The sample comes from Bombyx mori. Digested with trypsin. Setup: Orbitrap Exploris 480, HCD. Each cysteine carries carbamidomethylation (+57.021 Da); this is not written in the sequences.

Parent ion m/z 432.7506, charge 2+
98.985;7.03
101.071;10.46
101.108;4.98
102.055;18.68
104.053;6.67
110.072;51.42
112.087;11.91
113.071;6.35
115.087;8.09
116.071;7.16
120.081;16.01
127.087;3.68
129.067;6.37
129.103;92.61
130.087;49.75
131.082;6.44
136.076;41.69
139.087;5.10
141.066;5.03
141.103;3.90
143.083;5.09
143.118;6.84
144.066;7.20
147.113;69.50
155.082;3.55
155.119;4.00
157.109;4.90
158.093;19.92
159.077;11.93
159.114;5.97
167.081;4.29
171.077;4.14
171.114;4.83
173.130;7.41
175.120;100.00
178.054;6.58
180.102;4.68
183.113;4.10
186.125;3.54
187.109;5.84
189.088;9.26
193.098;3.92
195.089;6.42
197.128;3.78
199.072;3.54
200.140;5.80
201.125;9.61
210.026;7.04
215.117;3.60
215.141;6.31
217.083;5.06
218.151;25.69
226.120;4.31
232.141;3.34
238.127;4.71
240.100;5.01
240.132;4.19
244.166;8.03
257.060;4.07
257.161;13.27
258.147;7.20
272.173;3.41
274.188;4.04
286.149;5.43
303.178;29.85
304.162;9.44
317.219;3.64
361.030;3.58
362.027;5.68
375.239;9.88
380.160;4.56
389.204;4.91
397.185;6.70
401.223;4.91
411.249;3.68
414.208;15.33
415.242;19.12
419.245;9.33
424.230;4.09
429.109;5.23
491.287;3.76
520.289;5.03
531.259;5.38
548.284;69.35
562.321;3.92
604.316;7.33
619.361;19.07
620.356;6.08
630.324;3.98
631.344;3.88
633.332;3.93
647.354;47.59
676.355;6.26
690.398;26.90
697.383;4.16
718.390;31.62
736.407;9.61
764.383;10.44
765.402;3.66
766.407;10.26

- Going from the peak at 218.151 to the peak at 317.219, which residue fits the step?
  With a residue mass of 99.068, valine (V) matches the gap of 99.068.

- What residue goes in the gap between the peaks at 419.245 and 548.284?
  A residue mass of 129.043, that of glutamate (E), matches the observed gap of 129.039.

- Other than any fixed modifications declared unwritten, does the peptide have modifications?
  Modifications to report: none.

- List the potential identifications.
  RVYEVAK (prob. 85%)

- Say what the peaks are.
  147.113 (y1) | 218.151 (y2) | 317.219 (y3) | 419.245 (b3) | 548.284 (b4) | 647.354 (b5) | 718.390 (b6) | 129.103 (y1-H2O) | 130.087 (y1-NH3) | 200.140 (y2-H2O) | 201.125 (y2-NH3) | 531.259 (b4-NH3) | 630.324 (b5-NH3) | 520.289 (a4) | 619.361 (a5) | 690.398 (a6) | 101.108 (imm(K)) | 102.055 (imm(E)) | 112.087 (imm(R-NH3)) | 136.076 (imm(Y))

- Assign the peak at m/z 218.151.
  At m/z 218.151: y2, corresponding to the last 2 residues (AK), charge 1+.

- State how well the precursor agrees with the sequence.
  The calculated m/z is 432.7505, so the error is +0.2 ppm.